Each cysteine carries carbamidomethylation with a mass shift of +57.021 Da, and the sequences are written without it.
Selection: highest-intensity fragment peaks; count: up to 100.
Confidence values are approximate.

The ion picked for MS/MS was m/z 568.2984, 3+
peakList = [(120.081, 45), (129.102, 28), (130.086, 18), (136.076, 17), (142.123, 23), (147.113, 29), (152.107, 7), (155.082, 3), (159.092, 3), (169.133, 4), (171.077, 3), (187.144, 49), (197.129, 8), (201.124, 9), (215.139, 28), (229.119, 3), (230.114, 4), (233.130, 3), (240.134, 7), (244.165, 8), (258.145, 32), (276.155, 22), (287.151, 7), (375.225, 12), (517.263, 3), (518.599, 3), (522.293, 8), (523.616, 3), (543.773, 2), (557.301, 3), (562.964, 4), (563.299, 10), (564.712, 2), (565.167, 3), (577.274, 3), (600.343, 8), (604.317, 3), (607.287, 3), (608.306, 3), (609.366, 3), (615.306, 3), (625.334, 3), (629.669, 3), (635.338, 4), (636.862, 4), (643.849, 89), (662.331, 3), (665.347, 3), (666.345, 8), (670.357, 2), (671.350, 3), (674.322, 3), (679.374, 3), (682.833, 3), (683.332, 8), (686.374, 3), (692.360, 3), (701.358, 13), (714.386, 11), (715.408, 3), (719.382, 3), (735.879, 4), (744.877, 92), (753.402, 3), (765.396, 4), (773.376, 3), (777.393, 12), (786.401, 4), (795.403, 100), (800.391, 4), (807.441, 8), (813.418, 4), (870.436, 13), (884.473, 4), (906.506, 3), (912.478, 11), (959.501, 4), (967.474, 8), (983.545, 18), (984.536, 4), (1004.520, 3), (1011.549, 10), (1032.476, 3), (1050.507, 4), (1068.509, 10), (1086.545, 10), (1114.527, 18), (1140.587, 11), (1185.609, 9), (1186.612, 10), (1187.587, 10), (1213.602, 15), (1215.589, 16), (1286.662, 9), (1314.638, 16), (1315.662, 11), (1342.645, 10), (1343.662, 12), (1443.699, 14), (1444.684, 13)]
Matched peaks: nothing assigned
Proposed peptides: no confident match
Observed mass: 1701.873 Da

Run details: Taxonomy: Homo sapiens. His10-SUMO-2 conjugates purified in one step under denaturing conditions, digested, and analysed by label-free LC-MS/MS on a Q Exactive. Experimental condition: strain: U2OS; treatment: hydroxyurea; time: 24 h; extract: His10-SUMO-2 conjugate purification (denaturing). Protease used: trypsin. Spectra were acquired by HCD fragmentation.